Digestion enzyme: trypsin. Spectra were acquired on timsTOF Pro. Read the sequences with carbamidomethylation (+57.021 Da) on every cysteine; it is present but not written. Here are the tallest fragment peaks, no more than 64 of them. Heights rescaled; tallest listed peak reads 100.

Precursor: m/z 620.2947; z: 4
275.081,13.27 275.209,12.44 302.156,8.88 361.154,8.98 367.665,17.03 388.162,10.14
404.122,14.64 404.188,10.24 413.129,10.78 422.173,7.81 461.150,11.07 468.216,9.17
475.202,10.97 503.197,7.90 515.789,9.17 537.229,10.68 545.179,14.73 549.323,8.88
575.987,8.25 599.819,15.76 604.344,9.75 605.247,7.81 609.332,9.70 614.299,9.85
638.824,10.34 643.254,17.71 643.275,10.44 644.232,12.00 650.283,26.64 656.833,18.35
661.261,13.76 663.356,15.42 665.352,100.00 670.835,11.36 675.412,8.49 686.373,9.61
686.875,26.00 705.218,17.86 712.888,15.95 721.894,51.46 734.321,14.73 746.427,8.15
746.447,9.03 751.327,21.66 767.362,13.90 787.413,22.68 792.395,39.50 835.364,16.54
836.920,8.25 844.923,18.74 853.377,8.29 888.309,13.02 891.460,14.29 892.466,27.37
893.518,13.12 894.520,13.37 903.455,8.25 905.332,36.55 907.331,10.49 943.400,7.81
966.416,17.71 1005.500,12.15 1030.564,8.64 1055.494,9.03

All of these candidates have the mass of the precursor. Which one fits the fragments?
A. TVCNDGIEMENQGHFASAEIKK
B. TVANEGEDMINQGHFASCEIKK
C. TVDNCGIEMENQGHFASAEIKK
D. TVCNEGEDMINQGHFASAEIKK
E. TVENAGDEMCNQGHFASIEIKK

Answer: D

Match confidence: secure, 99%
Matched peaks:
mz,ion
275.081,int(CN)
275.209,y2
361.154,b3
404.122,int(CNE)
461.150,int(CNEG)
475.202,b4
503.197,int(VCNE)
515.789,y9^2
599.819,y11-NH3^2
643.254,b6-H2O
644.232,b6-NH3
656.833,y12-NH3^2
661.261,b6
665.352,y12^2
675.412,y6
712.888,y13-H2O^2
721.894,y13^2
746.447,y7
787.413,y14^2
844.923,y15^2
888.309,b8-NH3
893.518,y8
894.520,y8 iso1
905.332,b8
1030.564,y9